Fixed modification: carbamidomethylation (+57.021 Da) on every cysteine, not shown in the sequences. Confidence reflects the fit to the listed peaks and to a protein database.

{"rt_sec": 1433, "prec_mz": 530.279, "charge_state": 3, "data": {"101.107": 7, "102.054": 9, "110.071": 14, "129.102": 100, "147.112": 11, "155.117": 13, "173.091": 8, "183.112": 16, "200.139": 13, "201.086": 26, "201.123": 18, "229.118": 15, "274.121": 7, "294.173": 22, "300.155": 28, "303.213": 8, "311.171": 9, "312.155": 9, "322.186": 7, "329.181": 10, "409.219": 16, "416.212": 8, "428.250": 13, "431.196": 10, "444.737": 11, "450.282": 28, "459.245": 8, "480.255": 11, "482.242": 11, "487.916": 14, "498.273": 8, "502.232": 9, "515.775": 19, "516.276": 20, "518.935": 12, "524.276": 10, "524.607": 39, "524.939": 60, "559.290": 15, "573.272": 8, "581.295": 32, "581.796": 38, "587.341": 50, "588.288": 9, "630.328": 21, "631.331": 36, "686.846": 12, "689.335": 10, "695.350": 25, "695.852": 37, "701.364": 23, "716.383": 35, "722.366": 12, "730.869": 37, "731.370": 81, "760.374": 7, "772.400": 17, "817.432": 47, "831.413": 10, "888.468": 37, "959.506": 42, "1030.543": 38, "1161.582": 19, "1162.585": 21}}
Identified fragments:
mz,ion
101.107,a1
102.054,imm. E
110.071,imm. H
129.102,y1-18
147.112,y1
173.091,internal-AT
183.112,b2-17
200.139,b2
201.086,internal-AE
201.123,internal-EV-28
229.118,internal-EV
274.121,internal-MAA
294.173,y4(2+)
300.155,internal-AEV
303.213,y2
311.171,b3-18
312.155,b3-17
329.181,b3
409.219,y6(2+)
428.250,b4
431.196,internal-AEVM
444.737,y7(2+)
450.282,y3
480.255,y8(2+)
515.775,y9(2+)
516.276,y9(2+) isotope
524.276,parent-18(3+)
524.607,parent-17(3+)
524.939,parent-17(3+) isotope
559.290,b5
581.295,y10(2+)
581.796,y10(2+) isotope
587.341,y4
630.328,b6
695.350,y12(2+)
695.852,y12(2+) isotope
701.364,b7
716.383,y5
730.869,y13(2+)
772.400,b8
817.432,y6
888.468,y7
959.506,y8
1030.543,y9
1161.582,y10
1162.585,y10 isotope
Putative peptide: KAEVMAAATEHFRK
Est. probability: 99%
Modified residues: none
Calculated mass: 1587.8191 Da
Intensity explained: 80%
Cleavages seen: 13 of 13

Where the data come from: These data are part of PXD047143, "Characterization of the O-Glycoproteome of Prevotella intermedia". Material from Prevotella intermedia ATCC 25611 = DSM 20706 was analysed. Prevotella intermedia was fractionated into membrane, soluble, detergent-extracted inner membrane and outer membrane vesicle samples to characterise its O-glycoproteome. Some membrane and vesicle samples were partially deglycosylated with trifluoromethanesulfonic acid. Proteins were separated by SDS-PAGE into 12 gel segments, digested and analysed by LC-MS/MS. Sample details: strain: ATCC 25611. enzyme=trypsin. MS/MS acquired on Orbitrap Fusion Lumos.